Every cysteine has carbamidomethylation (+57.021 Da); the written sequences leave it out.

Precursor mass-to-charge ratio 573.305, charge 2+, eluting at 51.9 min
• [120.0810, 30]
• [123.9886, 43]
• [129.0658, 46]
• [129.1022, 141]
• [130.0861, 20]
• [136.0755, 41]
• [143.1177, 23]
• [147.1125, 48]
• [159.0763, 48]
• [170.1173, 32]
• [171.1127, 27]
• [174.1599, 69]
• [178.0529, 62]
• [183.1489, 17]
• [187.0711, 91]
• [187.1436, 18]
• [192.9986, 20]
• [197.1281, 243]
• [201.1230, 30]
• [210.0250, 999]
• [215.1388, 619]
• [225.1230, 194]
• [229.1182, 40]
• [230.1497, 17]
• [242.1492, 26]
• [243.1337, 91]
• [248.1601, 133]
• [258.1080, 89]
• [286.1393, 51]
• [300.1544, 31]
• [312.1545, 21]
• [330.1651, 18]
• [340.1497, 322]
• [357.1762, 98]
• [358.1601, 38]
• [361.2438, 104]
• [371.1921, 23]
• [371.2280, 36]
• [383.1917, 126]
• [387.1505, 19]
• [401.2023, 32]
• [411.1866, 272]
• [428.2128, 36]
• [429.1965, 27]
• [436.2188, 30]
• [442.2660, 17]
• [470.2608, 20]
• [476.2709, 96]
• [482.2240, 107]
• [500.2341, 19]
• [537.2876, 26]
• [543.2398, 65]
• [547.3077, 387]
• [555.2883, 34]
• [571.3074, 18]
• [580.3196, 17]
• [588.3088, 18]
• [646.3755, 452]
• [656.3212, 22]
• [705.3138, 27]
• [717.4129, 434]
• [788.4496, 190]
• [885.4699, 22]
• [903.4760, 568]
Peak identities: {"y1": 147.1125, "y2": 248.1601, "y3": 361.2438, "y4": 476.2709, "y5": 547.3077, "y6": 646.3755, "y7": 717.4129, "y8": 788.4496, "y9": 903.4760, "b2": 243.1337, "b3": 358.1601, "b4": 429.1965, "b5": 500.2341, "y1-H2O": 129.1022, "y1-NH3": 130.0861, "y2-H2O": 230.1497, "y9-H2O": 885.4699, "b2-H2O": 225.1230, "b3-H2O": 340.1497, "b4-H2O": 411.1866, "b5-H2O": 482.2240, "a2": 215.1388, "a3": 330.1651, "a4": 401.2023, "int(AV-CO)": 143.1177, "int(DA-CO)": 159.0763, "int(AV)": 171.1127, "int(DA)": 187.0711, "int(ID-CO)": 201.1230, "int(ID)": 229.1182, "int(AAV)": 242.1492, "int(DAA)": 258.1080, "int(VAD)": 286.1393, "int(IDA)": 300.1544, "int(DAAV)": 357.1762, "int(IDAA)": 371.1921}
Suggested sequence: EIDAAVADITK (prob. 99%)
PTMs: none; Calculated mass: 1144.5976 Da; Explained intensity: 70%; Backbone bonds with an ion: 9 of 10; Source protein: Reticulon-like protein (CAALFM_C404800WA, A0A1D8PM53); Protein's organism: Candida albicans; Precursor neutral mass: 1144.595 Da

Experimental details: Sample species: Candida albicans. The sample: strain: SC5314; material: biofilm-derived extracellular vesicles; medium: RPMI 1640 with HEPES; time: 48 h biofilm growth. Digestion protease: trypsin. The instrument was Q Exactive HF.